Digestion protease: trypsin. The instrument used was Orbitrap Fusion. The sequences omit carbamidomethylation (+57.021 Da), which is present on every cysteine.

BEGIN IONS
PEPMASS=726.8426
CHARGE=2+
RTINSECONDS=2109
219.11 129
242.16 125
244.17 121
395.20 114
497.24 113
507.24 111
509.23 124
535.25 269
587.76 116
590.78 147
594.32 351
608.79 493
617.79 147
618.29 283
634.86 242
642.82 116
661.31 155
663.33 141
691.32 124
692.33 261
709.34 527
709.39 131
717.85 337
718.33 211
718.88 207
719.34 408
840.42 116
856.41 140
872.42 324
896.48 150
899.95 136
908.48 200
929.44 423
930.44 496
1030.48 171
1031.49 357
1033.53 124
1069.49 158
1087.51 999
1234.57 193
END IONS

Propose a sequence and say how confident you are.
- AFFGTGYDGNYLK: 0.99

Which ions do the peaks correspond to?
m/z 219.11: b2
m/z 507.24: y9-NH3++
m/z 535.25: y10-H2O++
m/z 594.32: y5
m/z 608.79: y11-H2O++
m/z 617.79: y11++
m/z 691.32: y12++
m/z 692.33: y6-NH3
m/z 709.34: y6
m/z 717.85: precursor-H2O++
m/z 718.33: precursor-NH3++
m/z 872.42: y7
m/z 929.44: y8
m/z 930.44: y8 isotope
m/z 1030.48: y9
m/z 1069.49: y10-H2O
m/z 1087.51: y10
m/z 1234.57: y11

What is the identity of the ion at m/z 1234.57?
The annotation at m/z 1234.57 is y11, which stands for the last 11 residues (FGTGYDGNYLK), charge 1+.

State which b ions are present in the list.
b2.

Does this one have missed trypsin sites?
There are none.